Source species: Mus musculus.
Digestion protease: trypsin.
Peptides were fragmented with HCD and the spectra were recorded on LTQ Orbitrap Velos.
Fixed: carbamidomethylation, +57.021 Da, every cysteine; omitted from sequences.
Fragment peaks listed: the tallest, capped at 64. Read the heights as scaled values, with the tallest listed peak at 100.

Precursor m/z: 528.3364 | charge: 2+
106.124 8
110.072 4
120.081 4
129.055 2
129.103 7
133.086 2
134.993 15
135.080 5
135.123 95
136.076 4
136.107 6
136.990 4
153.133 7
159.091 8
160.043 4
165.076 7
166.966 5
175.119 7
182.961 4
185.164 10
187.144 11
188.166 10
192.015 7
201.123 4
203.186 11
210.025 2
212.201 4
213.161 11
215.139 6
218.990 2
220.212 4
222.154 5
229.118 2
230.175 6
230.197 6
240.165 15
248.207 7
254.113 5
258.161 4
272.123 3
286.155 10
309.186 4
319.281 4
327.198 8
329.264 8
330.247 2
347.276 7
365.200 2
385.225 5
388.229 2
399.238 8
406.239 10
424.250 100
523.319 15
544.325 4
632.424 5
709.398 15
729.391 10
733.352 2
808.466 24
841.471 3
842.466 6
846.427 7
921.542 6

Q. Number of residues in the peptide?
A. 9 amino acid residues.

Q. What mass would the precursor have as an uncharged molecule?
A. The value is 1054.658 Da, the product of (m/z − 1.00728) and 2.

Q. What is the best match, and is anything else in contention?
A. K(+6)LVWVPSSK(+6)
Probability correct: 99%
Competing matches: none

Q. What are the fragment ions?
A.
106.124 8 ?
110.072 4 ?
120.081 4 ?
129.055 2 ?
129.103 7 ?
133.086 2 ?
134.993 15 ?
135.080 5 ?
135.123 95 y(1)-H2O
136.076 4 ?
136.107 6 y(1)-NH3
136.990 4 ?
153.133 7 y(1)
159.091 8 imm. W
160.043 4 ?
165.076 7 ?
166.966 5 ?
175.119 7 ?
182.961 4 ?
185.164 10 internal LV-CO
187.144 11 ?
188.166 10 ?
192.015 7 ?
201.123 4 ?
203.186 11 ?
210.025 2 ?
212.201 4 ?
213.161 11 internal LV
215.139 6 ?
218.990 2 ?
220.212 4 a(2)
222.154 5 y(2)-H2O
229.118 2 ?
230.175 6 ?
230.197 6 b(2)-H2O
240.165 15 y(2)
248.207 7 b(2)
254.113 5 internal PSS-H2O
258.161 4 internal VW-CO
272.123 3 internal PSS
286.155 10 internal VW
309.186 4 y(3)-H2O
319.281 4 a(3)
327.198 8 y(3)
329.264 8 b(3)-H2O
330.247 2 b(3)-NH3
347.276 7 b(3)
365.200 2 ?
385.225 5 internal VWV
388.229 2 ?
399.238 8 internal LVW
406.239 10 y(4)-H2O
424.250 100 y(4)
523.319 15 y(5)
544.325 4 ?
632.424 5 b(5)
709.398 15 y(6)
729.391 10 ?
733.352 2 ?
808.466 24 y(7)
841.471 3 ?
842.466 6 ?
846.427 7 ?
921.542 6 ?

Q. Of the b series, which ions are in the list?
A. b2, b3 and b5.

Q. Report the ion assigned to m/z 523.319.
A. You are looking at y(5) at m/z 523.319, which corresponds to the last 5 residues (VPSSK), charge 1+.

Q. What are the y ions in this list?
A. y1, y2, y3, y4, y5, y6 and y7.

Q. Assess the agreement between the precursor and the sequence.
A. The calculated m/z comes out at 528.3362, for an error of +0.4 ppm.